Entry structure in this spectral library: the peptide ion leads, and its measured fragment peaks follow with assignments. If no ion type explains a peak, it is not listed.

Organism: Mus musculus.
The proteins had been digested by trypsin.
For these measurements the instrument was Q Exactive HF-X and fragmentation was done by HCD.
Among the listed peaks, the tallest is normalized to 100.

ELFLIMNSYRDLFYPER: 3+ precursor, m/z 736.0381
175.119; 26 <y1>
215.139; 75 <a2>
225.123; 12 <b2-H2O>
233.165; 19 <internal LF-CO>
243.133; 45 <b2>
261.160; 16 <internal LF>
372.193; 24 <b3-H2O>
390.202; 21 <b3>
401.214; 14 <y3>
485.278; 12 <b4-H2O>
547.254; 6 <y4-NH3>
564.276; 10 <y4>
673.331; 8 <y10^2>
730.352; 29 <y11^2>
795.872; 92 <y12^2>
852.414; 100 <y13^2>
908.957; 53 <y14^2>
982.490; 59 <y15^2>
1241.605; 2 <y9-NH3>
Probability: 0.99

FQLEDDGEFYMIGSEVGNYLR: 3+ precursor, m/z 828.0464
171.112; 3 <internal IG>
175.119; 12 <y1>
187.071; 2 <internal GE>
189.087; 2 <internal SE-CO>
199.071; 2 <internal SE-H2O>
217.082; 3 <internal SE>
276.134; 16 <b2>
283.144; 6 <internal FY-CO>
288.203; 7 <y2>
302.099; 2 <internal DGE>
302.153; 2 <internal MIG>
311.138; 4 <internal FY>
335.135; 2 <internal GNY>
389.221; 5 <b3>
417.125; 2 <internal EDDG>
442.177; 1 <internal FYM>
449.166; 2 <internal DGEF>
451.266; 5 <y3>
497.206; 1 <internal GEFY>
518.258; 2 <b4>
548.281; 2 <y4-NH3>
565.311; 8 <y4>
622.330; 46 <y5>
633.288; 3 <b5>
721.398; 38 <y6>
748.312; 2 <b6>
787.322; 2 <b7-H2O>
850.442; 13 <y7>
934.375; 16 <b8>
937.473; 23 <y8>
994.494; 100 <y9>
1063.428; 5 <b9-H2O>
1081.446; 23 <b9>
1107.577; 26 <y10>
1226.498; 3 <b10-H2O>
1238.619; 11 <y11>
1244.505; 13 <b10>
1375.549; 5 <b11>
1401.677; 4 <y12>
1548.737; 1 <y13>
Probability: 0.99

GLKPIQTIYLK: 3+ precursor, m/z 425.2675
129.102; 100 <y1-H2O>
136.076; 15 <immonium Y>
143.118; 36 <a2>
147.113; 22 <y1>
260.197; 11 <y2>
378.203; 5 <internal TIY>
396.263; 5 <b4>
423.261; 13 <y3>
509.352; 7 <b5>
536.346; 4 <y4>
543.837; 3 <y9-NH3^2>
637.393; 10 <b6>
738.444; 1 <b7>
747.441; 1 <y6-H2O>
748.429; 3 <y6-NH3>
958.565; 1 <y8-NH3>
975.591; 1 <y8>
Probability: 0.99